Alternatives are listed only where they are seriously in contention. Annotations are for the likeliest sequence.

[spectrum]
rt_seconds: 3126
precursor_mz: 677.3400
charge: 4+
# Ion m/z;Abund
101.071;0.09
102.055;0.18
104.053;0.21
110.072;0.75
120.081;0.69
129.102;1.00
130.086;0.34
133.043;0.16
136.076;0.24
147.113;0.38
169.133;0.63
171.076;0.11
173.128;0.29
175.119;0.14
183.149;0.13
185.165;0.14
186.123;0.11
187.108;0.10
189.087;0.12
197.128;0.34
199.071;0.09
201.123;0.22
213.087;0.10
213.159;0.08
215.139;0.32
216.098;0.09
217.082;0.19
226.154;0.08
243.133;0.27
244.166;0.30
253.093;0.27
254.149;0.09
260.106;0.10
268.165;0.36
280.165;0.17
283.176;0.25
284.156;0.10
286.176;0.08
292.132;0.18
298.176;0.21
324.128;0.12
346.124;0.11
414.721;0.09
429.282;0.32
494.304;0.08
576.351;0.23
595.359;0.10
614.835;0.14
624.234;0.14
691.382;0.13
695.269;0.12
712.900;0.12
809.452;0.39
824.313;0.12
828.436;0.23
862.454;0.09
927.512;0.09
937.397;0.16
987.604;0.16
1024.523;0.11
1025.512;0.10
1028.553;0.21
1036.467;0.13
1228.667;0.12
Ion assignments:
y(1)-H2O 129.102
immonium H 110.072
immonium F 120.081
y(1) 147.113
y(1)-NH3 130.086
y(4) 429.282
int(PGK) 283.176
y(5) 576.351
y(7) 828.436
int(PVT) 298.176
y(9) 1028.553
immonium M 104.053
immonium E 102.055
y(5)-NH3++ 280.165
y(11)++ 614.835
y(6) 691.382
y(11) 1228.667
int(AHD) 324.128
y(13)++ 712.900
y(7)++ 414.721
y(8) 927.512
immonium Q 101.071
Putative IDs: {"M[+15.9949]VLEAHDAQGDVPVTVTVHDFPGKK": "very likely, 90%"}
Modifications: oxidation on M1 | Elemental formula: C119H188N32O38S | Calculated mass: 2705.3483 Da | Precursor mass error: -6.4 ppm | Intensity explained: 46% | Precursor neutral mass: 2705.331 Da | Order not fixed by the main ion series: M1-V12, P13-V14, T15-V16, P22-K24

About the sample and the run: The material is from Homo sapiens. Cell culture supernatant of untreated PBMCs; proteins digested and analysed by shotgun LC-MS/MS on a Q Exactive. The sample: material: peripheral blood mononuclear cell culture supernatant; treatment: untreated control; extract: secreted proteins; method: Q Exactive shotgun proteomics. Note that fragmentation was by HCD.